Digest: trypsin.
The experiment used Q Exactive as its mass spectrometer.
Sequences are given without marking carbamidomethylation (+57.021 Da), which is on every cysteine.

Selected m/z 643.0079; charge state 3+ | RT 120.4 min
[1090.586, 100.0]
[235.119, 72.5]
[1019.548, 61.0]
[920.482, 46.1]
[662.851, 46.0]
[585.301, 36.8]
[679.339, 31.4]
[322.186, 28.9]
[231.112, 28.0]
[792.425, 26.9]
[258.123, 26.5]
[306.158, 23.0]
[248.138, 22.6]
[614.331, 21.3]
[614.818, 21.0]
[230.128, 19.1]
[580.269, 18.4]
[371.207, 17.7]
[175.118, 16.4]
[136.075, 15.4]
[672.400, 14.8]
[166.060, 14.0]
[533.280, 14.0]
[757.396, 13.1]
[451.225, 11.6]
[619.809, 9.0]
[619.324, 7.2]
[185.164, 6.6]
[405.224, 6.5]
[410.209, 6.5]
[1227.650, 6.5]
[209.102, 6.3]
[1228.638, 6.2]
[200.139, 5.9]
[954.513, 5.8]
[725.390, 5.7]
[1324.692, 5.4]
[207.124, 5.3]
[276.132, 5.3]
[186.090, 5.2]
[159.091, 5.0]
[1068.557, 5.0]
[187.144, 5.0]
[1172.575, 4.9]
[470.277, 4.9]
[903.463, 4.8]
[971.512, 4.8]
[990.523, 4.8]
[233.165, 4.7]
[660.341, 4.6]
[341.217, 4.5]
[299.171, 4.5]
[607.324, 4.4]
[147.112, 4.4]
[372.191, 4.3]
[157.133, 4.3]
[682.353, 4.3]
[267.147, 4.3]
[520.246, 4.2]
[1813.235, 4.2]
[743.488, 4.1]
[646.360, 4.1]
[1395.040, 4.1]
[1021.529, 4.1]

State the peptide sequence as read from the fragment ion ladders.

The precursor appears at m/z 643.0079 with charge 3+; its neutral mass is 1926.002 Da.

For the y series, read from the C-terminus and start from water plus a proton (19.018):
y1 175.118: +156.100 = R
y2 322.186: +147.068 = F
y3 451.225: +129.039 = E
y4 580.269: +129.044 = E
y5 679.339: +99.070 = V
y6 792.425: +113.086 = L/I
y7 920.482: +128.057 = Q
y8 1019.548: +99.066 = V
y9 1090.586: +71.038 = A
y10 1227.650: +137.064 = H
y11 1324.692: +97.042 = P
MH+ - last y ion: 602.32 = a gap that this step does not resolve

The steps fix [602.32 Da]PHAVQLVEEFR, where a mass stands for residues that they leave open. L = Leu or Ile.

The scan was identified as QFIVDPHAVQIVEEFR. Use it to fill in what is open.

602.32 = QFIVD (calculated 602.306)
The whole peptide comes to 1926.000 Da, against 1926.002 measured.

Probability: 99%
Ion assignments: 175.12: y1 | 207.12: internal PH-CO | 209.10: internal HA | 235.12: internal PH | 248.14: a2 | 258.12: b2-H2O | 276.13: b2 | 299.17: internal AVQ | 322.19: y2 | 341.22: internal VQI | 371.21: b3-H2O | 372.19: b3-NH3 | 405.22: internal PHAV | 410.21: b7-H2O++ | 451.23: y3 | 470.28: b4-H2O | 533.28: internal PHAVQ | 580.27: y4 | 585.30: b5-H2O | 614.33: y10++ | 646.36: internal PHAVQI | 662.85: y11++ | 679.34: y5 | 682.35: b6-H2O | 792.43: y6 | 903.46: y7-NH3 | 920.48: y7 | 1019.55: y8 | 1090.59: y9 | 1227.65: y10 | 1324.69: y11